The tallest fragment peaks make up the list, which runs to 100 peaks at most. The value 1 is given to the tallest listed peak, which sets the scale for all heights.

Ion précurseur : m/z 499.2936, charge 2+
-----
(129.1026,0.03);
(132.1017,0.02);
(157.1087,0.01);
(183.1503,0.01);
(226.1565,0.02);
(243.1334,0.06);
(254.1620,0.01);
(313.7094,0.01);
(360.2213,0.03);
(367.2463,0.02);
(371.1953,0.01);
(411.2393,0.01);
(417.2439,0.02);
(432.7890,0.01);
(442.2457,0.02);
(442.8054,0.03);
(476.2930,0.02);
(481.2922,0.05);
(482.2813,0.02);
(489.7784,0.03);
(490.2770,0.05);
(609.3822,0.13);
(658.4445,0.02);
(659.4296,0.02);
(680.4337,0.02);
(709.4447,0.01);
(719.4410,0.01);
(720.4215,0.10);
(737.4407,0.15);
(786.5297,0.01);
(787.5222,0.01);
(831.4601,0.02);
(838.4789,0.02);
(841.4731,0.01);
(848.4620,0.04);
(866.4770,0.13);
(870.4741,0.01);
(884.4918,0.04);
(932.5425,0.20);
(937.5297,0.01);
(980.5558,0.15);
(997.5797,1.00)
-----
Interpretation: RPLNKQEL
How sure: very strong, 99%
PTMs: none | Mass error: +1.0 ppm | Cleavages seen: 7 of 7 | Protein: Kinesin-like protein KIF2C (KIF2C, Q99661)
Ion assignments:
132.1017	y1
243.1334	y2-H2O
254.1620	b2
360.2213	b6-H2O(2+)
367.2463	b3
371.1953	y3-H2O
481.2922	b4
609.3822	b5
709.4447	a6
719.4410	b6-H2O
720.4215	b6-NH3
737.4407	b6
841.4731	y7
848.4620	b7-H2O
866.4770	b7
997.5797	precursor

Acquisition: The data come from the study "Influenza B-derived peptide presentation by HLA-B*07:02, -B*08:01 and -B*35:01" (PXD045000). The sample material stems from Homo sapiens. Experimental condition: strain: C1R.B*07:02; material: B-lymphoblastoid cells; genotype: transfected with HLA-B*07:02; treatment: uninfected; extract: HLA class I peptides immunopurified with W6/32 antibody; fraction: pool 9. Which protease was used? None; the peptides were measured undigested. For these measurements the instrument was Q Exactive.